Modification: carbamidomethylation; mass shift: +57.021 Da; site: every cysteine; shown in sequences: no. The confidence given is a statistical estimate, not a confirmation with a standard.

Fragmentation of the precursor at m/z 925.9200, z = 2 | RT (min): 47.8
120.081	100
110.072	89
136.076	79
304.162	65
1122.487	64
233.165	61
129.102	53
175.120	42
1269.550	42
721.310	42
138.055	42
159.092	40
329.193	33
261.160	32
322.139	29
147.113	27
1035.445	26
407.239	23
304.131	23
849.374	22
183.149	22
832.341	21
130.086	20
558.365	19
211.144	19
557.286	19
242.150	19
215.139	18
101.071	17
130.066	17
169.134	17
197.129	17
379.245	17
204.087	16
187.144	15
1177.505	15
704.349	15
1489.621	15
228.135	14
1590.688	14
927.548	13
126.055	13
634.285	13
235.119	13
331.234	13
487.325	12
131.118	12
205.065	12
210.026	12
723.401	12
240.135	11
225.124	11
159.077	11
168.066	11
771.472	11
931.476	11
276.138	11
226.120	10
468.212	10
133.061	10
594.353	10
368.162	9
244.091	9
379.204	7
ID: FLTGYFSWQSSQDER [99%]
PTMs: none; Elemental formula: C84H115N21O27; From protein: TBC1 domain family member 21 (TBC1D21, Q8IYX1); Residues: 69-83; Species: Homo sapiens; Observed mass: 1849.825 Da
Peak assignments: imm(Q) at 101.071, imm(F) at 120.081, imm(Y) at 136.076, int TG at 159.077, imm(W) at 159.092, y1 at 175.120, int LT-CO at 187.144, int LT-H2O at 197.129, int LT at 215.139, a2 at 233.165, int QD at 244.091, b2 at 261.160, int TGY-H2O at 304.131, y2 at 304.162, int TGY at 322.139, int GYF at 368.162, y5 at 634.285, y6 at 721.310, y7-NH3 at 832.341, y7 at 849.374, y8 at 1035.445, y9 at 1122.487, y10 at 1269.550, y12 at 1489.621, y13 at 1590.688

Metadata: Species: Homo sapiens. Protease: trypsin. The fragments were produced by HCD.